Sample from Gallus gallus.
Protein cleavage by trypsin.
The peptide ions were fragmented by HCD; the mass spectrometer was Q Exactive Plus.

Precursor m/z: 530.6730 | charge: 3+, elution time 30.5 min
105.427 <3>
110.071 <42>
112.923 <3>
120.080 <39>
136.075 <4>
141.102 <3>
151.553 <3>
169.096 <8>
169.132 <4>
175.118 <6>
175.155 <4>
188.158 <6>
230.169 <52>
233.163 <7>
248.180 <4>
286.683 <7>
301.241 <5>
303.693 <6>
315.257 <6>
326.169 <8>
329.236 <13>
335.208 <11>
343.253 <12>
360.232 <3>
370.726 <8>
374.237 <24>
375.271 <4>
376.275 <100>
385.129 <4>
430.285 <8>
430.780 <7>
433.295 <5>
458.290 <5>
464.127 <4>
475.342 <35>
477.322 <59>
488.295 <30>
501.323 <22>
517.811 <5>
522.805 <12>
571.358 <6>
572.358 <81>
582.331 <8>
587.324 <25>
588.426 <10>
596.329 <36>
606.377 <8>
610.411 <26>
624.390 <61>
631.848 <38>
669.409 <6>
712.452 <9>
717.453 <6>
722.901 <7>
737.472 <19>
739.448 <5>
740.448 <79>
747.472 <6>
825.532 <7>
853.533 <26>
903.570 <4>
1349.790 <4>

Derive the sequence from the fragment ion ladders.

Charge 3+ and m/z 530.6730 put the neutral mass of the precursor at 1588.997 Da.

Here is the y series, read from the C-terminus and starting from water plus a proton (19.018):
y1 376.275: +357.257 = K(+229.16)
y2 477.322: +101.047 = T
y3 624.390: +147.068 = F
y4 737.472: +113.082 = L/I
Gap from the last y ion to MH+: 852.53 = unidentified residues

b-ion ladder, read starting at the N-terminus, from a single proton (1.007):
b1 329.236: +328.229 = V with the terminal +229.16
b2 430.285: +101.049 = T
b3 501.323: +71.038 = A
b4 572.358: +71.035 = A
b5 669.409: +97.051 = P
b6 740.448: +71.039 = A
b7 853.533: +113.085 = L/I

Matched to (tmt)-VTAAPAIIFTK(tmt), 1588.996 Da calc. The mass differences alone cannot distinguish L from I.

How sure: 0.99
Fragment ions: 120.080 (immonium F) | 141.102 (internal-AP-CO) | 169.096 (internal-AP) | 230.169 (whole tag) | 301.241 (a1) | 303.693 (y3-H2O^2) | 329.236 (b1) | 360.232 (y4-H2O^2) | 376.275 (y1) | 430.285 (b2) | 477.322 (y2) | 501.323 (b3) | 572.358 (b4) | 606.377 (y3-H2O) | 624.390 (y3) | 669.409 (b5) | 712.452 (a6) | 737.472 (y4) | 740.448 (b6) | 825.532 (a7) | 853.533 (b7)